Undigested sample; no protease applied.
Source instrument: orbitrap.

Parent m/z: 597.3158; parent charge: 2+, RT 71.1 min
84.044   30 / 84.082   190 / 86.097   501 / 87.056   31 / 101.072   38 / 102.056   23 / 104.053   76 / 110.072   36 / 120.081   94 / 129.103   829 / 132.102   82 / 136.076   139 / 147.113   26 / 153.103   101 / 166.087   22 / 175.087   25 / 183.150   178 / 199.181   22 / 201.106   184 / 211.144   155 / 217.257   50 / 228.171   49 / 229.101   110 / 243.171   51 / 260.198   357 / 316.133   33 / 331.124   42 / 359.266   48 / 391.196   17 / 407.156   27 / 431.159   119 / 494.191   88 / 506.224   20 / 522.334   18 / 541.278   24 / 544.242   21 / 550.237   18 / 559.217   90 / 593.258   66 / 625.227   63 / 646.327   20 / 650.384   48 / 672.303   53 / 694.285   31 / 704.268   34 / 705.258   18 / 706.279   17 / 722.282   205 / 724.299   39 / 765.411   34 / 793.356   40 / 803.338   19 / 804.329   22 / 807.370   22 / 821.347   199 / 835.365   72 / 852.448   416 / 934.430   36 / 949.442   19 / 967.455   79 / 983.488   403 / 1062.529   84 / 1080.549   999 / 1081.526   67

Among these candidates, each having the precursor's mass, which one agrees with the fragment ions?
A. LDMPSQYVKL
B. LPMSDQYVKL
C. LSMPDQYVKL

LPMSDQYVKL, choice B. The counts of b and y ions that match are 11 for A, 15 for B and 12 for C.

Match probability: 99%
Peak annotations:
132.10  y(1)
260.20  y(2)
359.27  y(3)
522.33  y(4)
650.38  y(5)
765.41  y(6)
852.45  y(7)
983.49  y(8)
1080.55  y(9)
211.14  b(2)
544.24  b(5)
672.30  b(6)
835.37  b(7)
934.43  b(8)
1062.53  b(9)
243.17  y(2)-17
183.15  a(2)
807.37  a(7)
201.11  internal-PM-28
228.17  internal-VK
229.10  internal-PM
316.13  internal-PMS
331.12  internal-SDQ
391.20  internal-QYV
407.16  internal-DQY
431.16  internal-PMSD
494.19  internal-SDQY
506.22  internal-DQYV
559.22  internal-PMSDQ
722.28  internal-PMSDQY
84.04  Imm-Q-17
84.08  Imm-K-17
86.10  Imm-L/I
101.07  Imm-Q
104.05  Imm-M
136.08  Imm-Y